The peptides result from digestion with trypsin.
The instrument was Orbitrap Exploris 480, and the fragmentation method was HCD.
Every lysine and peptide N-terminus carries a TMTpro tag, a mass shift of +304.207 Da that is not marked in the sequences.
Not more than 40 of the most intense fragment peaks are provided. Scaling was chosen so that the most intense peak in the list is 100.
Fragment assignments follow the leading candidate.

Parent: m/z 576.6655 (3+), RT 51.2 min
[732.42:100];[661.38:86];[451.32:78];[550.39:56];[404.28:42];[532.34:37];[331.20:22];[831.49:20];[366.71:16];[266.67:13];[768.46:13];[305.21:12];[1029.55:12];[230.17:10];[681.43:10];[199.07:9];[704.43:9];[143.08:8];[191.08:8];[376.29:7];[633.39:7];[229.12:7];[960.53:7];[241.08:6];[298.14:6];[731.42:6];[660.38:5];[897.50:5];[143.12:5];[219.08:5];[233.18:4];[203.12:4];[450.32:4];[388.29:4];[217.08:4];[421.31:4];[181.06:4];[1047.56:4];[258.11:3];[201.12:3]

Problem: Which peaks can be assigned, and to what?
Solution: {"int. SM-CO": 191.08, "int. ES-H2O": 199.07, "int. VE-CO": 201.12, "int. ES": 217.08, "int. SM": 219.08, "int. VE": 229.12, "int. QE": 258.11, "tag ion": 305.21, "a1": 376.29, "b1": 404.28, "y1": 451.32, "b2": 532.34, "y2": 550.39, "a3": 633.39, "b3": 661.38, "y3": 681.43, "a4": 704.43, "b4": 732.42, "y4": 768.46, "b5": 831.49, "y5": 897.50, "b6": 960.53, "b7-H2O": 1029.55, "b7": 1047.56}

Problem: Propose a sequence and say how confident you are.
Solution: VQEAVESMVK (99%)